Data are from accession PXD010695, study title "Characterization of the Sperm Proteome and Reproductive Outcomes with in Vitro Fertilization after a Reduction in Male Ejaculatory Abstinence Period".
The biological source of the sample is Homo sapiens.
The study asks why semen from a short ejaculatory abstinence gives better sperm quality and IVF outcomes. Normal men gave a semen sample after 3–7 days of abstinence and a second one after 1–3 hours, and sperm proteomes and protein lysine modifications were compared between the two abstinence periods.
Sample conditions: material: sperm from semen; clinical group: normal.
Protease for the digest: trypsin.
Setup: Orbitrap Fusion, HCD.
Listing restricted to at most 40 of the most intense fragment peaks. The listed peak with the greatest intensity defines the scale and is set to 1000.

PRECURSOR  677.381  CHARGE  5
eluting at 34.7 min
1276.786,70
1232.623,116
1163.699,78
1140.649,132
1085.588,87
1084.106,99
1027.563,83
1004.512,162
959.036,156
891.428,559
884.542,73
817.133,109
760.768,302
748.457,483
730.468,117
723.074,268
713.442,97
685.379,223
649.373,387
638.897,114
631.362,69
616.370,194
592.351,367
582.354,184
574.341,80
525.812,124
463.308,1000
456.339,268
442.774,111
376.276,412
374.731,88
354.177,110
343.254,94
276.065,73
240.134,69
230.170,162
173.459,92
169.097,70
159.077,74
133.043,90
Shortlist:
#1 [TMT6plex]-LIC[Carbamidomethyl]C[Carbamidomethyl]DILDVLDK[TMT6plex]HLIPAANTGESK[TMT6plex] | secure
PTMs: a TMT 6/10/11-plex tag on the N-terminus, carbamidomethylation on C3, carbamidomethylation on C4, a TMT 6/10/11-plex tag on K12 and a TMT 6/10/11-plex tag on K24 | Elemental formula: C140[13C]12H255N34[15N]3O44S2 | From protein: 14-3-3 protein epsilon (YWHAE, P62258) | Neutral mass: 3381.869 Da | Residues the ladder does not order: C4-D5, L7-D8, V9-K12, P16-T20
What each peak is:
1276.786,70 <n/a>
1232.623,116 <b8>
1163.699,78 <n/a>
1140.649,132 <b15 2+>
1085.588,87 <y9-H2O>
1084.106,99 <b14 2+>
1027.563,83 <b13 2+>
1004.512,162 <b6>
959.036,156 <b12 2+>
891.428,559 <b5>
884.542,73 <n/a>
817.133,109 <n/a>
760.768,302 <b15 3+>
748.457,483 <n/a>
730.468,117 <n/a>
723.074,268 <b14 3+>
713.442,97 <n/a>
685.379,223 <b13 3+>
649.373,387 <y4>
638.897,114 <n/a>
631.362,69 <y4-H2O>
616.370,194 <b3>
592.351,367 <y3>
582.354,184 <n/a>
574.341,80 <y3-H2O>
525.812,124 <n/a>
463.308,1000 <y2>
456.339,268 <b2>
442.774,111 <n/a>
376.276,412 <y1>
374.731,88 <n/a>
354.177,110 <int PAAN>
343.254,94 <b1>
276.065,73 <int C[Carbamidomethyl]D>
240.134,69 <int PAA>
230.170,162 <whole tag>
173.459,92 <n/a>
169.097,70 <int PA>
159.077,74 <int TG>
133.043,90 <imm. C(cam)>